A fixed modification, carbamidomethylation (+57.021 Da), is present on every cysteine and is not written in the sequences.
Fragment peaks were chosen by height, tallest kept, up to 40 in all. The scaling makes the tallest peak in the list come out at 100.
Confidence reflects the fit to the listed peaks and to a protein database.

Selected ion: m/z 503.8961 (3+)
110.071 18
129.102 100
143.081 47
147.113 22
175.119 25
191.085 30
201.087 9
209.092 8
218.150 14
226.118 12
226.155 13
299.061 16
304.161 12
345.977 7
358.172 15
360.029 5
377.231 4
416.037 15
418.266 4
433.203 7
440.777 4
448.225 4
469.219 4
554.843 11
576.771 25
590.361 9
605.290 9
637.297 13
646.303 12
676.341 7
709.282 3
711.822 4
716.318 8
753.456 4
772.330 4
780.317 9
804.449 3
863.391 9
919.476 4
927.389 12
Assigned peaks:
y1 +K 147.113
y2 +A 218.150
y4 +TV 418.266
y6 +EE 676.341
y7 +K 804.449
y8 +D 919.476
y11^2 +ENE 646.303
y12^2 +M 711.822
y1-H2O 129.102
y11-H2O^2 637.297
a2 191.085
Plausible peptides:
  SMENEDKEETVAK	0.99
Mods: none
Formula: C60H100N16O27S
Mass error: +0.0 ppm
Intensity explained: 39%
From protein: Microtubule-actin cross-linking factor 1, isoforms 1/2/3/4/5 (MACF1, Q9UPN3)
Residues: 1035-1047
Protein's organism: Homo sapiens
Precursor neutral mass: 1508.666 Da
Stretches of unproven order: E3-E5, T10-V11

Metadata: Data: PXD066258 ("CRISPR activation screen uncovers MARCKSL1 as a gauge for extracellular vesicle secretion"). Sample organism: Homo sapiens. enzyme=trypsin. Ion dissociation was performed by HCD.